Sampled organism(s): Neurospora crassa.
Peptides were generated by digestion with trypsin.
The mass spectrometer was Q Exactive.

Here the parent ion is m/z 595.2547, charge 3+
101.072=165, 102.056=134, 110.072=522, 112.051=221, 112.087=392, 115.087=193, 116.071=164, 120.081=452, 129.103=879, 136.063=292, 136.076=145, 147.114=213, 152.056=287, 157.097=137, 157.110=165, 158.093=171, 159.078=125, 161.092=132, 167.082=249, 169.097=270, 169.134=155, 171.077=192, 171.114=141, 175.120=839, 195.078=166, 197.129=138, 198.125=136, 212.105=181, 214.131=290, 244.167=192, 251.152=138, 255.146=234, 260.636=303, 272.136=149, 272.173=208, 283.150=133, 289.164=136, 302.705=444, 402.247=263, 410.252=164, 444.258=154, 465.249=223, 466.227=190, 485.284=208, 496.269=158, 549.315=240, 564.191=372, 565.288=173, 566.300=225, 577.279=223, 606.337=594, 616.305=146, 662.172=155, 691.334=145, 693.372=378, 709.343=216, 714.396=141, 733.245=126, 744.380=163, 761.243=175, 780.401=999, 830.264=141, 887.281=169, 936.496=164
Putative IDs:
* RGS[Phospho]S[Phospho]NVSGVSSGFLNR - almost certain
Modifications: phosphorylation on S3 and phosphorylation on S4
Calculated monoisotopic mass: 1782.7451 Da
Error: -1.6 ppm
Share of listed intensity explained: 41%
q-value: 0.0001
Protein: Uncharacterized protein (NCU05219, V5IP34)
Position in protein: 479-494
Species: Neurospora crassa
Measured neutral mass: 1782.742 Da
Stretches of unproven order: R1-G2, S3-N5, G8-V9
Peak assignments:
imm R-NH3	112.087
imm F	120.081
y1-H2O+	157.110
y1-NH3+	158.093
y1+	175.120
b2+	214.131
y2-NH3+	272.136
b3-H3PO4+	283.150
y2+	289.164
y3+	402.247
y4+	549.315
b5-H3PO4+	564.191
y5+	606.337
b5+	662.172
y6+	693.372
a6+	733.245
b6+	761.243
y7+	780.401
b7-H2O+	830.264
b8-H2O+	887.281
y9+	936.496